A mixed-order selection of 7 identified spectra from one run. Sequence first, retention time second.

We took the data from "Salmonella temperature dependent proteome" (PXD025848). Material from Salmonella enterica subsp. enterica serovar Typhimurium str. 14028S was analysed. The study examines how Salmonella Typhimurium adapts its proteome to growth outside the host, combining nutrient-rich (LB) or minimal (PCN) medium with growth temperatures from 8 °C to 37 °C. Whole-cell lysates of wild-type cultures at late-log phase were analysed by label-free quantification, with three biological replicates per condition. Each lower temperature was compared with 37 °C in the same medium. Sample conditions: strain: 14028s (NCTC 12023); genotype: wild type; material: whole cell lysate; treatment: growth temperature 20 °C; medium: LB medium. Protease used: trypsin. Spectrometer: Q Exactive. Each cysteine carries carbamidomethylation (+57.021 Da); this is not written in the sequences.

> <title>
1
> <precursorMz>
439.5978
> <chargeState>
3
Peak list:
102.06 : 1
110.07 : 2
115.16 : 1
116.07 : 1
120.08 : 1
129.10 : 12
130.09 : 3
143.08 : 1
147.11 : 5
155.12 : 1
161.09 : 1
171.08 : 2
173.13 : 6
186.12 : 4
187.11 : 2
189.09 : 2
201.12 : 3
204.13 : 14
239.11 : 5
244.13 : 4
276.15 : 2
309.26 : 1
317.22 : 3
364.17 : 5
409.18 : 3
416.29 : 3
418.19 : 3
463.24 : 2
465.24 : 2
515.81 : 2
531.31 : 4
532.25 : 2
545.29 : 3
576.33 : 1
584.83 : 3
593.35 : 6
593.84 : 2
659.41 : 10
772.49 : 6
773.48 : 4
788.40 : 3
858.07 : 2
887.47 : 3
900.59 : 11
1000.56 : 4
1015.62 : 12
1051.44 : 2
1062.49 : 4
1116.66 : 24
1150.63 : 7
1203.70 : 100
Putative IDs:
#1 ISTDKIKDVIGK	0.99
Labelled peaks: 129.10: y1-H2O+, 130.09: y1-NH3+, 147.11: y1+, 161.09: internal-ST-CO, 171.08: internal-ST-H2O, 173.13: a2+, 186.12: y2-H2O+, 187.11: y2-NH3+, 189.09: internal-ST, 201.12: b2+, 204.13: y2+, 244.13: internal-DK, 317.22: y3+, 416.29: y4+, 531.31: y5+, 545.29: b5+, 593.35: y11-H2O++, 593.84: y11-NH3++, 659.41: y6+, 772.49: y7+, 900.59: y8+, 1015.62: y9+, 1116.66: y10+, 1203.70: y11+
Retention time: 59.5 min

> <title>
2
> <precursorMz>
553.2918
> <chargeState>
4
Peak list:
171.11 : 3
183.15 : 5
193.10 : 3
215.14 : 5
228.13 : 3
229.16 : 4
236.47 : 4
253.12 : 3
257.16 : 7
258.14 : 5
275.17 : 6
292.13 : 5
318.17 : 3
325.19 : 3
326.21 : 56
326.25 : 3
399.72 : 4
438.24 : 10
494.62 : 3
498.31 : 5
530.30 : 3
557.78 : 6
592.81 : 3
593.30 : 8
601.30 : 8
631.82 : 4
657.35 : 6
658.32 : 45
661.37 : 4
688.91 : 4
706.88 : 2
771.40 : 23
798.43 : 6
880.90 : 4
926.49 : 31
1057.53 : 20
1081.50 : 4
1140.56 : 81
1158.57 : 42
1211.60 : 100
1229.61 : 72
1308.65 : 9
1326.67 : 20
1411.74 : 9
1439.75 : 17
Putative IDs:
#1 RLVEYHQMTAPLIGYYQK	0.99
Labelled peaks: 171.11: internal-IG, 257.16: y2-H2O+, 258.14: y2-NH3+, 275.17: y2+, 292.13: internal-YQ, 399.72: b6++, 438.24: y3+, 498.31: b4+, 601.30: y4+, 658.32: y5+, 661.37: b5+, 706.88: y12++, 771.40: y6+, 798.43: b6+, 926.49: b7+, 1057.53: b8+, 1140.56: b9-H2O+, 1158.57: b9+, 1211.60: b10-H2O+, 1229.61: b10+, 1308.65: b11-H2O+, 1326.67: b11+, 1439.75: b12+
Retention time: 88.2 min

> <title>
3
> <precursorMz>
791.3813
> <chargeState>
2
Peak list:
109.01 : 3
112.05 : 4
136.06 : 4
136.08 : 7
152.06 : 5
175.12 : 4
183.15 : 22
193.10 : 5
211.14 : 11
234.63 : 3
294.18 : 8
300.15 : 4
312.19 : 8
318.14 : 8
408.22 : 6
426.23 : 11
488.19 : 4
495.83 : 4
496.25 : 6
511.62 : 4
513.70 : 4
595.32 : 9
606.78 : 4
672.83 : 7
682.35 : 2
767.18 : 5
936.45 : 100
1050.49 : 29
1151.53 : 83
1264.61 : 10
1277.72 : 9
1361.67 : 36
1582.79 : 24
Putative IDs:
#1 GYPITNPEDVAYSR	0.99
Labelled peaks: 136.08: imm(Y), 175.12: y1+, 183.15: internal-PI-CO, 193.10: a2+, 211.14: internal-PI, 294.18: internal-PIT-H2O, 312.19: internal-PIT, 318.14: b3+, 426.23: internal-PITN, 496.25: y4+, 595.32: y5+, 672.83: y12-NH3++, 936.45: y8+, 1050.49: y9+, 1151.53: y10+, 1264.61: y11+, 1361.67: y12+
Retention time: 83.8 min

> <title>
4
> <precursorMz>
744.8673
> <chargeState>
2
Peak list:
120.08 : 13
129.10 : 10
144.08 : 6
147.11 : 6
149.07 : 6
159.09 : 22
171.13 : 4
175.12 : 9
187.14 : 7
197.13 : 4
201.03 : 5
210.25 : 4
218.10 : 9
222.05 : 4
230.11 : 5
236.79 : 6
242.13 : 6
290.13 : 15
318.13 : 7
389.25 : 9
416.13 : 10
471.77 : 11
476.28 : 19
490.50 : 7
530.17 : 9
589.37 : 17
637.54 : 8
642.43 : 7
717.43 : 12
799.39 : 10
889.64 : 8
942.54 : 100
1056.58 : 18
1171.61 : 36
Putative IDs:
#1 WMDNPQQLSTIR	0.99
Labelled peaks: 159.09: imm(W), 175.12: y1+, 290.13: a2+, 318.13: b2+, 389.25: y3+, 471.77: y8++, 476.28: y4+, 530.17: b4-NH3+, 589.37: y5+, 717.43: y6+, 942.54: y8+, 1056.58: y9+, 1171.61: y10+
Retention time: 89.2 min

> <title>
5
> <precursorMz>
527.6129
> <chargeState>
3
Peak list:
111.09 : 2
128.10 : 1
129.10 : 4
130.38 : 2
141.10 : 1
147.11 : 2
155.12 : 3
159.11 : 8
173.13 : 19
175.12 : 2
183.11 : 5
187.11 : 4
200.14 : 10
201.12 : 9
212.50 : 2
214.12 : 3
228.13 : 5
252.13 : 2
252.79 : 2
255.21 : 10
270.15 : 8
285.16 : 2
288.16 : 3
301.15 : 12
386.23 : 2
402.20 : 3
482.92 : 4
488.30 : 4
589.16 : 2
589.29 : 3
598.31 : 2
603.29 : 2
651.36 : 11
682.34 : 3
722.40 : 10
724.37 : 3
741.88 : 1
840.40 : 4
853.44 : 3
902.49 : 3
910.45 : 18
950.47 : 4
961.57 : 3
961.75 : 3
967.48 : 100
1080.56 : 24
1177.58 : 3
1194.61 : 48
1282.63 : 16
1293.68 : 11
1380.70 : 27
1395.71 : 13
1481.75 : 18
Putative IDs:
#1 VTSVNIGGMAYRQGK	0.99
Labelled peaks: 129.10: y1-H2O+, 147.11: y1+, 173.13: a2+, 183.11: b2-H2O+, 187.11: y2-NH3+, 200.14: internal-NI-CO, 201.12: b2+, 214.12: internal-VN, 228.13: internal-NI, 270.15: b3-H2O+, 285.16: internal-NIG, 288.16: b3+, 301.15: internal-SVN, 402.20: internal-TSVN, 488.30: y4+, 589.29: y11-NH3++, 651.36: y5+, 682.34: y13-NH3++, 722.40: y6+, 853.44: y7+, 910.45: y8+, 967.48: y9+, 1080.56: y10+, 1177.58: y11-NH3+, 1194.61: y11+, 1293.68: y12+, 1380.70: y13+, 1481.75: y14+
Retention time: 65.4 min

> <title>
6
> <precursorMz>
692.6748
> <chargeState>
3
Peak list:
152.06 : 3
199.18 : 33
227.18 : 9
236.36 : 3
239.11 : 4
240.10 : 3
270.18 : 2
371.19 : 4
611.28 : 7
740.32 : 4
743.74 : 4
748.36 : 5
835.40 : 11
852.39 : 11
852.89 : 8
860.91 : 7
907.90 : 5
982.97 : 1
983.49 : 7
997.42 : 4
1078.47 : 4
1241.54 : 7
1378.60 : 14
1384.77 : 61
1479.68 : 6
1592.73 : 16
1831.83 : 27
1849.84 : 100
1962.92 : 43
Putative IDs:
#1 LLEQITHYQDSPSCKEK	0.99
Labelled peaks: 199.18: a2+, 227.18: b2+, 239.11: internal-TH, 371.19: internal-LEQ, 740.32: y12++, 748.36: y6+, 835.40: y7+, 852.39: y14-NH3++, 860.91: y14++, 1078.47: y9+, 1241.54: y10+, 1378.60: y11+, 1592.73: y13+, 1831.83: y15-H2O+, 1849.84: y15+, 1962.92: y16+
Retention time: 63.9 min

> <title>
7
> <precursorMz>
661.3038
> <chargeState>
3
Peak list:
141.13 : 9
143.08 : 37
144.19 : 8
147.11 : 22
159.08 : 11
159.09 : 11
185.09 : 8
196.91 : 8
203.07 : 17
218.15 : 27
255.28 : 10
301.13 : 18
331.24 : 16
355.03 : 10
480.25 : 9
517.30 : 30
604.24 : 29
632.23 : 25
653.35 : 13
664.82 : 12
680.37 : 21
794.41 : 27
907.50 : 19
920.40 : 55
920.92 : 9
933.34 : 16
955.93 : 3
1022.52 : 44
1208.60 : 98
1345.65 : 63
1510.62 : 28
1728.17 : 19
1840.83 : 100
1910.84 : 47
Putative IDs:
#1 AASDEYHWDLNYGEIAK	0.99
Labelled peaks: 143.08: b2+, 147.11: y1+, 159.08: internal-AS, 159.09: imm(W), 203.07: internal-SD, 218.15: y2+, 301.13: internal-YH, 331.24: y3+, 517.30: y5+, 664.82: y11-NH3++, 680.37: y6+, 794.41: y7+, 907.50: y8+, 920.40: y15++, 955.93: y16++, 1022.52: y9+, 1208.60: y10+, 1345.65: y11+, 1910.84: y16+
Retention time: 94.9 min